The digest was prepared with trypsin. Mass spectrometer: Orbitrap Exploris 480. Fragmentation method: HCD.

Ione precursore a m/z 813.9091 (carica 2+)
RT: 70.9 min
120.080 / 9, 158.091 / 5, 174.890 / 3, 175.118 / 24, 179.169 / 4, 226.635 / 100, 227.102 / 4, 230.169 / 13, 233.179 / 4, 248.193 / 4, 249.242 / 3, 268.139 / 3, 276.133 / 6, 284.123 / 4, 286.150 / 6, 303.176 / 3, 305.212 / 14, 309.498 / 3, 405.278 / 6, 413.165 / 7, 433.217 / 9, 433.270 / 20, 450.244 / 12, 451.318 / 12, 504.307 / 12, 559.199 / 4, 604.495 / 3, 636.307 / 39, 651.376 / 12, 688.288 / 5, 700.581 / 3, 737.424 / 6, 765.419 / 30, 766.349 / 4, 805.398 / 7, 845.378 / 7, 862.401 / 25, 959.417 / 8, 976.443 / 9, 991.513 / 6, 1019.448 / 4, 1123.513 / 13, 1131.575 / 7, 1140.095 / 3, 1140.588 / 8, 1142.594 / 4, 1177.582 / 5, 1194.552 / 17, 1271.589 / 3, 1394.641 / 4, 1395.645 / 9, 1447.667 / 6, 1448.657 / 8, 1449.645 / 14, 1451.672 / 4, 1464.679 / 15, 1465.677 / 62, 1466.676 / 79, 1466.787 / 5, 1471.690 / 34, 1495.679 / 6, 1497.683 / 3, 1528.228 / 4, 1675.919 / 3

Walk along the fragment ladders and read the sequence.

Neutral precursor mass: 1625.804 Da, from m/z 813.9091 at charge 2+.

The y ladder begins at 19.018 (water plus a proton) and is read from the C-terminus:
y1 175.118: +156.100 = R
y2 303.176: +128.058 = Q
y3 450.244: +147.068 = F
y(n) 636.307: +186.063 = maybe W, or A + D, or E + G; order not shown
y(n) 862.401: +226.094 = maybe E + P; order not shown
y(n) 976.443: +114.042 = N
y(n) 1123.513: +147.070 = F
y(n) 1194.552: +71.039 = A
MH+ minus the last y ion: 432.26 = Q with the terminal +304.21

From a start of one proton (1.007), the b ions read from the N-terminal end:
b1 433.270: +432.263 = Q with the terminal +304.21
b2 504.307: +71.037 = A
b3 651.376: +147.069 = F
b4 765.419: +114.043 = N
b6 991.513: +226.094 = maybe E + P; order not shown
b(n) 1177.582: +186.069 = maybe W, or A + D, or E + G; order not shown
Mass difference, last b ion to MH+ minus H2O: 431.22 = an open gap

Putting the steps together: [TMTpro]-QAFN<gap 226.094><gap 186.069>FQR. This is not a full sequence.

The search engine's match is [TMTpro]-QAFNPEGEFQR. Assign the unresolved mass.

The gap of 226.094 is PE, calculated 226.095.
The gap of 186.069 is GE, calculated 186.064.
The peptide's calculated mass is 1625.812 Da.

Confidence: 0.99
Fragment annotation: y5 = 636.31, b4 = 765.42, y7 = 862.40, y1 = 175.12, b1 = 433.27, y10 = 1194.55, whole tag = 305.21, y9 = 1123.51, y3 = 450.24, b2 = 504.31, b3 = 651.38, y3-NH3 = 433.22, imm(F) = 120.08, y8 = 976.44, y8-NH3 = 959.42, PEGE internal = 413.17, y7-NH3 = 845.38, precursor-NH3^2 = 805.40, y2-NH3 = 286.15, a4 = 737.42, b6 = 991.51, a1 = 405.28, PEGEFQ internal = 688.29, y1-NH3 = 158.09, b8 = 1177.58, PEG internal = 284.12, y2 = 303.18